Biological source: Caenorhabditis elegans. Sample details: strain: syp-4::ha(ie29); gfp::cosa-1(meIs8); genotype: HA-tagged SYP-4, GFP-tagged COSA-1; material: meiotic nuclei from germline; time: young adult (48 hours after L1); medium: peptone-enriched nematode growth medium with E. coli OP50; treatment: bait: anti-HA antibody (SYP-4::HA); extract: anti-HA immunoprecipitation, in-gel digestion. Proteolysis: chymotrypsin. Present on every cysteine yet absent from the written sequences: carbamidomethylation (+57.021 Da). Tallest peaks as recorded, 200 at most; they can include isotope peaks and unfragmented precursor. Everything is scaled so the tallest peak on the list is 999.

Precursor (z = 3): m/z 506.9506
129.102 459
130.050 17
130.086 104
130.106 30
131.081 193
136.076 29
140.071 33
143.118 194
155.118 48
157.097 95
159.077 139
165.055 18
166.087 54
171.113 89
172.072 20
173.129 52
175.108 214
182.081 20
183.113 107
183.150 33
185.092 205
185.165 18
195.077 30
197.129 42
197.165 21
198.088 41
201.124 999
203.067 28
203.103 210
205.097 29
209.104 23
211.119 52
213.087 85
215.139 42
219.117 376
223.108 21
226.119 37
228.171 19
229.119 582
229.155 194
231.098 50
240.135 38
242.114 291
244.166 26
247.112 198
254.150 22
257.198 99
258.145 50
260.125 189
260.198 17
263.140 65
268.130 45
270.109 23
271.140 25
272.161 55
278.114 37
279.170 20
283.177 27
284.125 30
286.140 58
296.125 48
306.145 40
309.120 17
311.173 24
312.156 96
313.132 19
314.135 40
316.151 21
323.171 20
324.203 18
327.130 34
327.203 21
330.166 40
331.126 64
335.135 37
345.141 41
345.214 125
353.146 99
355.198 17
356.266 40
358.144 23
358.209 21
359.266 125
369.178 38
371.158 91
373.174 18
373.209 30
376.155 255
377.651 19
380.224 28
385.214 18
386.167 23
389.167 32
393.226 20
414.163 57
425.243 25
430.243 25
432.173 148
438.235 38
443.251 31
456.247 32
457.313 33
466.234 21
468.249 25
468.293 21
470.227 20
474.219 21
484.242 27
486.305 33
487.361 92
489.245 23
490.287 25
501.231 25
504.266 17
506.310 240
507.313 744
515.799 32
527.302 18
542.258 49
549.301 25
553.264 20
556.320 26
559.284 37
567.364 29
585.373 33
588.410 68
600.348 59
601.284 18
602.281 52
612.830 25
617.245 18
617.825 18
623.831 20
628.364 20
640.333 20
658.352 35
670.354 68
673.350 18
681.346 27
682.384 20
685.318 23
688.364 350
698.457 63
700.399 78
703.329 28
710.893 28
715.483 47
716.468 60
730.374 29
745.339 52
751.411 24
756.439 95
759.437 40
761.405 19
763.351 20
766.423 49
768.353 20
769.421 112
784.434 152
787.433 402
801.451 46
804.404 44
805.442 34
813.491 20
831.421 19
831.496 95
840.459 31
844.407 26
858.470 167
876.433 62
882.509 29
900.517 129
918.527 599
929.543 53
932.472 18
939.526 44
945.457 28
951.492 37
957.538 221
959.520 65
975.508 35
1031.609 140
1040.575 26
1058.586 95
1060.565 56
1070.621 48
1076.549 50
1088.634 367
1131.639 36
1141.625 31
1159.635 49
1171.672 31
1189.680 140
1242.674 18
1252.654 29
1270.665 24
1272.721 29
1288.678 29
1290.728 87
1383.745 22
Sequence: VETTGISDQTKKVL 99%
PTMs: none
Formula: C65H115N17O24
Precursor mass error: -0.1 ppm
Explained intensity: 33%
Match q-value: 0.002
Protein match: Mitochondrial import receptor subunit tomm-70 (tomm-70, Q02335)
Position in protein: 2-15
Taxon: Caenorhabditis elegans
Order taken from the database: V1-E2, V13-L14
Assigned peaks: 201.124 -> a2 | 229.119 -> b2 | 240.135 -> int GIS-18 | 242.114 -> int TTG-18 | 254.150 -> int TGI-18 | 258.145 -> int GIS | 260.125 -> int TTG | 272.161 -> int TGI | 312.156 -> b3-18 | 316.151 -> int ISD | 327.130 -> int DQT-18 | 330.166 -> b3 | 331.126 -> int SDQ | 345.141 -> int DQT | 356.266 -> int KKV | 358.209 -> int QTK | 359.266 -> y3 | 373.174 -> int GISD | 373.209 -> int TTGI | 389.167 -> int ETTG | 432.173 -> int SDQT | 457.313 -> int TKKV | 470.227 -> b5-18 | 486.305 -> int QTKK | 487.361 -> y4 | 588.410 -> y5 | 698.457 -> y6-18 | 716.468 -> y6 | 813.491 -> y7-18 | 831.496 -> y7 | 900.517 -> y8-18 | 918.527 -> y8 | 1031.609 -> y9 | 1070.621 -> y10-18 | 1088.634 -> y10 | 1171.672 -> y11-18 | 1189.680 -> y11 | 1270.665 -> b12-18 | 1272.721 -> y12-18 | 1288.678 -> b12 | 1290.728 -> y12